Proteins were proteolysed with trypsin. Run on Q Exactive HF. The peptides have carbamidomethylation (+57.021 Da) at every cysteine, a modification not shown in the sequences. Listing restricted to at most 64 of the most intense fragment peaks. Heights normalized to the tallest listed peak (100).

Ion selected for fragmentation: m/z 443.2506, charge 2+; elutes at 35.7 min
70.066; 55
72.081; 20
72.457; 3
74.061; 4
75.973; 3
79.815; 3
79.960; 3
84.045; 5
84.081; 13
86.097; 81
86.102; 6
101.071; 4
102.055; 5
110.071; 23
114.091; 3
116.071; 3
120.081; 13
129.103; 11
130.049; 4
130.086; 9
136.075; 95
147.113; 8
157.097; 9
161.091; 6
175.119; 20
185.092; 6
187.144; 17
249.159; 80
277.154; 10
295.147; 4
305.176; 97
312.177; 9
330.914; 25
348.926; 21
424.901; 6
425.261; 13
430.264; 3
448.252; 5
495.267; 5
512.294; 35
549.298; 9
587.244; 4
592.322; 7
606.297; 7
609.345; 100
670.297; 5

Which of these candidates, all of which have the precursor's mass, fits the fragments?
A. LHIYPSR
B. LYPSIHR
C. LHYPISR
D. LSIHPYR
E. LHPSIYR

The answer is B. In terms of matched b and y ions, the counts are 1 for A, 7 for B, 1 for C, 1 for D and 1 for E.

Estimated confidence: 0.99
Fragment matches: 70.066 imm. P, 86.097 imm. L/I, 110.071 imm. H, 136.075 imm. Y, 157.097 internal-PS-CO, 175.119 y1, 185.092 internal-PS, 249.159 a2, 277.154 b2, 305.176 y5++, 312.177 y2, 425.261 y3, 495.267 y4-NH3, 512.294 y4, 592.322 y5-NH3, 609.345 y5